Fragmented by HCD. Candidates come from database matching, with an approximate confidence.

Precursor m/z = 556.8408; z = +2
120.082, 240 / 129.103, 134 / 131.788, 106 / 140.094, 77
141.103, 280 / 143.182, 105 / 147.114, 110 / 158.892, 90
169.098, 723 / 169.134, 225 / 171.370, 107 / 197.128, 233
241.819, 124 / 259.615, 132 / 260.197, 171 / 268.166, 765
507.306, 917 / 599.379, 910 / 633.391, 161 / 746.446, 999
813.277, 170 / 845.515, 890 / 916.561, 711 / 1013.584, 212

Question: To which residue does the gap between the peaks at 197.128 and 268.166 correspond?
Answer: Difference 71.038, in line with alanine (A) (residue mass 71.037).

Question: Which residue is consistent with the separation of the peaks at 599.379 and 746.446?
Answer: The residue matching the gap of 147.067 is phenylalanine (F), residue mass 147.068.

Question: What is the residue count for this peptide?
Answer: Length: 10 residues.

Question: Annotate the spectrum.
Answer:
| m/z | ion |
|---|---|
| 147.114 | y1 +K |
| 260.197 | y2 +L |
| 599.379 | y5 +PIE |
| 746.446 | y6 +F |
| 845.515 | y7 +V |
| 916.561 | y8 +A |
| 507.306 | y9++ +P |
| 197.128 | b2 +VP |
| 268.166 | b3 +A |
| 129.103 | y1-H2O |
| 169.134 | a2 |
| 141.103 | int PA-CO |
| 169.098 | int PA |
| 120.082 | Imm-F |

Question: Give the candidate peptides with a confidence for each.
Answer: VPAVFPIELK (99%)

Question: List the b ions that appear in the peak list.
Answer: b2 and b3.

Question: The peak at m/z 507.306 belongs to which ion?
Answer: The signal at m/z 507.306 corresponds to y9++, namely the last 9 residues (PAVFPIELK), charge 2+.

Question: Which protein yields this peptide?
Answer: SET domain-containing protein 9 (SETD9, Q8NE22), residues 248 to 257.

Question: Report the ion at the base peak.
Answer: m/z 746.446 is y6: the last 6 residues (FPIELK), charge 1+.